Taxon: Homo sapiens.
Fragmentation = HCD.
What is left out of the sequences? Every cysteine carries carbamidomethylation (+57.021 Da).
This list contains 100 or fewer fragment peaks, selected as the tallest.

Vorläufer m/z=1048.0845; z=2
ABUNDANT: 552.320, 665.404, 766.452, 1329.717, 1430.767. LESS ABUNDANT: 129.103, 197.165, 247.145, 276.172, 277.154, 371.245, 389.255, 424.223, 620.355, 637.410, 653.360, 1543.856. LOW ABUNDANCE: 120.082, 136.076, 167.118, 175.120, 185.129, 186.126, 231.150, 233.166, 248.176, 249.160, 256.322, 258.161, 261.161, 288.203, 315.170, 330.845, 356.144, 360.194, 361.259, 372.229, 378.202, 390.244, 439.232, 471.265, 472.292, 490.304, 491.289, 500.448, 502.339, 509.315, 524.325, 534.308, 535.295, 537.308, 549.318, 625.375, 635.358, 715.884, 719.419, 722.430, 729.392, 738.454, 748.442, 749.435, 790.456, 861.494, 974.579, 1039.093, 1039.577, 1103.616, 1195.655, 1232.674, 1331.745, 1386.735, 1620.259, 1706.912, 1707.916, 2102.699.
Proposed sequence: KFIYITPEELAAVANFIR (0.99)
Mods: none
Formula: C100H155N23O26
Share of listed intensity explained: 85%
Bond coverage: 15 of 17
Taxon: Homo sapiens
Interpreted peaks: 120.082 -> imm(F) | 136.076 -> imm(Y) | 175.120 -> y1 | 185.129 -> int. LA | 233.166 -> int. FI-CO | 248.176 -> a2 | 249.160 -> int. IY-CO | 258.161 -> b2-H2O | 261.161 -> int. FI | 276.172 -> b2 | 277.154 -> int. IY | 288.203 -> y2 | 356.144 -> int. PEE | 360.194 -> int. YIT-H2O | 361.259 -> a3 | 371.245 -> b3-H2O | 372.229 -> b3-NH3 | 378.202 -> int. YIT | 389.255 -> b3 | 424.223 -> int. FIY | 491.289 -> int. IYIT | 524.325 -> a4 | 534.308 -> b4-H2O | 535.295 -> b4-NH3 | 537.308 -> int. FIYI | 549.318 -> y4 | 552.320 -> b4 | 620.355 -> y5 | 637.410 -> a5 | 653.360 -> b11^2 | 665.404 -> b5 | 715.884 -> y13^2 | 719.419 -> y6 | 738.454 -> a6 | 748.442 -> b6-H2O | 766.452 -> b6 | 790.456 -> y7 | 861.494 -> y8 | 974.579 -> y9 | 1039.093 -> precursor-H2O^2 | 1039.577 -> precursor-NH3^2 | 1103.616 -> y10 | 1232.674 -> y11 | 1329.717 -> y12 | 1430.767 -> y13 | 1543.856 -> y14 | 1706.912 -> y15 | 1707.916 -> y15 iso1